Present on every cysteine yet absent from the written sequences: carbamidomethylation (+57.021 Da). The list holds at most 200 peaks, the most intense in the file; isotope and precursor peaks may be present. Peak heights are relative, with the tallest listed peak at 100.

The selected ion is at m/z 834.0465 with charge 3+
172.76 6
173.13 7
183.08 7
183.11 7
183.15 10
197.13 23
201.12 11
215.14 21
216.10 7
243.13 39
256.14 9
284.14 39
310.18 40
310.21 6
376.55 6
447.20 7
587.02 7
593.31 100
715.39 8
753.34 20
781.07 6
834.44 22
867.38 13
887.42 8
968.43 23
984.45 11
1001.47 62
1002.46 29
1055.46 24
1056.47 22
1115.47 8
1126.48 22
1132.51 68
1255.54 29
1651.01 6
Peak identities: 310.18 y2, 593.31 y4, 753.34 y5, 867.38 y6, 968.43 y7, 1055.46 y8, 1255.54 y10, 197.13 b2, 310.21 b3, 887.42 b9, 1001.47 b10, 1132.51 b11, 984.45 b10-NH3, 1115.47 b11-NH3, 183.11 int. IS-H2O, 201.12 int. IS, 215.14 int. LE-CO, 216.10 int. TN, 243.13 int. LE, 256.14 int. PW-CO, 284.14 int. PW, 447.20 int. PWY
Best candidate: VPISGFNGDNMLEASTNCPWYK, 99%
Modified residues: only the fixed ones
Molecular formula: C110H162N28O35S2
Monoisotopic mass: 2499.1199 Da
Protein: Elongation factor 1-alpha (TEF, Q09069)
Residues: 190-211
Species: Sordaria macrospora
Precursor neutral mass: 2499.118 Da
Order taken from the database: V1-P2, S4-D9, E13-A14, P19-W20, Y21-K22

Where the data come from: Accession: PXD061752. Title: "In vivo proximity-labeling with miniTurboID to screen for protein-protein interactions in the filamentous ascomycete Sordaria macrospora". Source organism: Sordaria macrospora. Sample conditions: material: mycelium, biotin affinity-enriched proteins; medium: Biomalt maize medium. Digestion enzyme: trypsin. Acquisition instrument: Q Exactive HF. Multiply charged fragments may be listed at their singly charged m/z, since the data were charge-deconvoluted.